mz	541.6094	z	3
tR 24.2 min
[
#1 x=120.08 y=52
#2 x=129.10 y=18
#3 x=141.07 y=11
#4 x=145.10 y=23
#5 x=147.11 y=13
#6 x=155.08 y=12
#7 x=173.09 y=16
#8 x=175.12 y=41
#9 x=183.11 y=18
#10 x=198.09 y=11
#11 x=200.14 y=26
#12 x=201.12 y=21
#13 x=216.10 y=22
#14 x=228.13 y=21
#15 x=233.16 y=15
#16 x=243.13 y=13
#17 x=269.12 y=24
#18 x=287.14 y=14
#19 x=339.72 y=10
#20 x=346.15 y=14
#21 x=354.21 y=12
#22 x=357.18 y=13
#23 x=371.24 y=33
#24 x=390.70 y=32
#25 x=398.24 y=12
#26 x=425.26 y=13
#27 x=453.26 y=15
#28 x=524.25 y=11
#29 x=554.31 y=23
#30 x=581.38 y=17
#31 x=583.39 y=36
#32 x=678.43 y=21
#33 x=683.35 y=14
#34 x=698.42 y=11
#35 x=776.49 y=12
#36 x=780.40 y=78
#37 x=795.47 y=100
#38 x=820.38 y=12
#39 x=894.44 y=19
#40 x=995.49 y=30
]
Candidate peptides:
* ATNLEVTNPEELHR, 0.99
Molecular formula: C68H111N21O25 | Monoisotopic mass: 1621.8060 Da | Explained intensity: 39% | Backbone bonds with an ion: 9 of 13 | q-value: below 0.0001 | From protein: Retinaldehyde binding protein (EmuJ_001146700, A0A068YGH9) | Species: Echinococcus multilocularis | Neutral mass: 1621.806 Da | Residues whose order the peaks leave open: A1-T2, L4-V6, L12-H13
Identified fragments:
145.10	a2
155.08	b2-H2O
173.09	b2
175.12	y1
269.12	b3-H2O
287.14	b3
357.18	int(NLE)
390.70	y6^2
425.26	y3
554.31	y4
683.35	y5
780.40	y6
894.44	y7
995.49	y8

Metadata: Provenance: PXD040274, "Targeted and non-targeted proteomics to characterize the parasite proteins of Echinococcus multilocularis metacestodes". Sample origin: Echinococcus multilocularis. Sample conditions: material: metacestode vesicle tissue; method: nanoLC C18, Q Exactive, data-dependent label-free. Protein cleavage by trypsin. How were the ions fragmented? By HCD.